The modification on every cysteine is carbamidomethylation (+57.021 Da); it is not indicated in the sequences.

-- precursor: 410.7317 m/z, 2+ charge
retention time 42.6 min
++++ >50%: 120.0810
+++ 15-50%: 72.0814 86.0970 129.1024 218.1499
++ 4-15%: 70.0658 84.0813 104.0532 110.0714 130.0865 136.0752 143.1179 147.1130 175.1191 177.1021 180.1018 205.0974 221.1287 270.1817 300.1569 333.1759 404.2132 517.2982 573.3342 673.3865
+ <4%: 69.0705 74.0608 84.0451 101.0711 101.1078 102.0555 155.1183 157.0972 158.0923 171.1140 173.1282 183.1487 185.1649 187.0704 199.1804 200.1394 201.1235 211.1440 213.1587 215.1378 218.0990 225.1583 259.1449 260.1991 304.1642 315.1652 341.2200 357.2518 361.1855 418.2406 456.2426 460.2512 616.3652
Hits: {"FGVLADAK": "99%"}
Elemental formula: C38H61N9O11
Precursor mass error: -0.3 ppm
Share of listed intensity explained: 78%
Bonds covered: 7 of 7
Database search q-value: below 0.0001
Organism: Dreissena polymorpha
Precursor neutral mass: 819.449 Da
Assignments: {"72.0814": "immonium V", "84.0813": "immonium K-NH3", "86.0970": "immonium L/I", "101.1078": "immonium K", "120.0810": "immonium F", "129.1024": "y1-H2O", "130.0865": "y1-NH3", "147.1130": "y1", "157.0972": "internal GV", "177.1021": "a2", "185.1649": "internal VL-CO", "187.0704": "internal AD", "200.1394": "y2-H2O", "201.1235": "y2-NH3", "205.0974": "b2", "213.1587": "internal VL", "218.1499": "y2", "270.1817": "internal GVL", "300.1569": "internal LAD", "304.1642": "b3", "315.1652": "y3-H2O", "333.1759": "y3", "341.2200": "internal GVLA", "404.2132": "y4", "517.2982": "y5", "616.3652": "y6", "673.3865": "y7"}

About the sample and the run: The sample originates from Dreissena polymorpha. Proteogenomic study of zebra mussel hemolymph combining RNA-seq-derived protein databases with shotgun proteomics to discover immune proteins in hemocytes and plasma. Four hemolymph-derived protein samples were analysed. Digestion protease: trypsin. Acquisition instrument: Q Exactive.